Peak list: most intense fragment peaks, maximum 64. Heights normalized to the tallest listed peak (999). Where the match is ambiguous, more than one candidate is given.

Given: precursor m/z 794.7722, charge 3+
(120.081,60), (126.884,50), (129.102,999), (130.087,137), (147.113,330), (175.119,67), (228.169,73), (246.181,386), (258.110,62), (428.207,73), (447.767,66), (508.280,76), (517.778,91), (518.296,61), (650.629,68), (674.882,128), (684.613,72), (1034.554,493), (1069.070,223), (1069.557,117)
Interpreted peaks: 120.081 is F immonium, 129.102 is y1-H2O+, 130.087 is y1-NH3+, 147.113 is y1+, 228.169 is b2+, 246.181 is y2+, 258.110 is internal GEA, 508.280 is y4+, 517.778 is y9++, 674.882 is b13++, 1034.554 is y9+, 1069.070 is b20++, 1069.557 is y20-NH3++
First choice: KVGEAAKLEATLHPTQTVFDVK, 0.60
Measured neutral mass: 2381.295 Da

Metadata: Organism(s): Plasmodium falciparum 3D7. Experimental condition: material: infected red blood cells, mid-trophozoite stage; genotype: PTP7-GFP endogenous tag; treatment: GFP-Trap pull-down of PTP7-GFP; time: mid-trophozoite stage; medium: RPMI 1640 with human serum and AlbuMAX II, human red blood cells; extract: co-immunoprecipitation eluate (GFP-Trap). Digest: trypsin. Instrument for these spectra: Q Exactive HF.